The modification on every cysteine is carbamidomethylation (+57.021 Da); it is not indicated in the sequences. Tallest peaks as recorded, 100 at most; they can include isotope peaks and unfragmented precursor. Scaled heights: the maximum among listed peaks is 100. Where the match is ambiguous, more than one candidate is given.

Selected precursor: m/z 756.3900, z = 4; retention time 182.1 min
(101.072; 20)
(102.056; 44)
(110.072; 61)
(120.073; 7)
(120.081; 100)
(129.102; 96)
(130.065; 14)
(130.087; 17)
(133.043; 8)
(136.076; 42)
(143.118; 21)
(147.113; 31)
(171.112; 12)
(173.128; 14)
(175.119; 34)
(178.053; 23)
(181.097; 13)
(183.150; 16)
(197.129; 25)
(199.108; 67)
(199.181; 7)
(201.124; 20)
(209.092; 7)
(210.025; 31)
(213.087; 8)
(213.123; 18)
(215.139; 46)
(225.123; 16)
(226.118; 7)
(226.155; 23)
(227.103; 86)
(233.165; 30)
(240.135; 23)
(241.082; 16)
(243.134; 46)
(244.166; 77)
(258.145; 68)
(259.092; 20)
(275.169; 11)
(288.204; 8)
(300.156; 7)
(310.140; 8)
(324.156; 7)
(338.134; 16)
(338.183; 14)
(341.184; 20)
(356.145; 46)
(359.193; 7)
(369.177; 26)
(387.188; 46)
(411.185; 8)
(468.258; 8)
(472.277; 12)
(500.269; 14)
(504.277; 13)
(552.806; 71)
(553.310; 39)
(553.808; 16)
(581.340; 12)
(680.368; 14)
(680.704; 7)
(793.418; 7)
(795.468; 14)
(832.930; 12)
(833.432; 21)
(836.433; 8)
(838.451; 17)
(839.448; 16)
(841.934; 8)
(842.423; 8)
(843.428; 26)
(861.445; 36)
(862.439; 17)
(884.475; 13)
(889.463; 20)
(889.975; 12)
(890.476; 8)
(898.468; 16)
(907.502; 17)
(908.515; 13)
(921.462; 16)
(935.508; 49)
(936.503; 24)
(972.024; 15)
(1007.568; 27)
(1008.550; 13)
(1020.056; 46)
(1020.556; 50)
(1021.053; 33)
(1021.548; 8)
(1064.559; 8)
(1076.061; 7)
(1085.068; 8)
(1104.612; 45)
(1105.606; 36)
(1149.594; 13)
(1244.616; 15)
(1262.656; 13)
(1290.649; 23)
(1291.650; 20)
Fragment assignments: 102.056: Imm-E | 110.072: Imm-H | 129.102: y(1)-H2O | 130.087: y(1)-NH3 | 147.113: y(1) | 226.155: y(2)-H2O | 240.135: b(3)-H2O | 244.166: y(2) | 258.145: b(3) | 300.156: GLE internal | 310.140: PPD internal | 324.156: EPP internal | 338.134: EPE-H2O internal | 338.183: LHS internal | 356.145: EPE internal | 359.193: a(4) | 369.177: b(4)-H2O | 387.188: b(4) | 411.185: PPDT internal | 472.277: a(5) | 500.269: b(5) | 504.277: y(9)++ | 552.806: y(10)++ | 553.310: y(10)++ 13C | 553.808: y(10)++ 13C2 | 581.340: y(5) | 680.368: y(18)+++ | 680.704: y(18)+++ 13C | 795.468: y(7) | 1007.568: y(9) | 1020.056: y(18)++ | 1020.556: y(18)++ 13C | 1021.053: y(18)++ 13C2 | 1021.548: y(18)++ 13C3 | 1104.612: y(10) | 1105.606: y(10) 13C
Proposed sequence: SGLELEPEEPPGWRELVPPDTLHSLPK
Confidence in the match: highly likely
Mods: none | Calculated mass: 3021.5448 Da | Organism: Homo sapiens | Neutral mass: 3021.531 Da

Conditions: The sample originates from Homo sapiens. Sample details: material: peripheral blood mononuclear cells; treatment: inflammatory stimulation; extract: cytoplasmic protein fraction; method: Q Exactive, shotgun LC-MS/MS. The protease used was trypsin. Acquired with HCD fragmentation.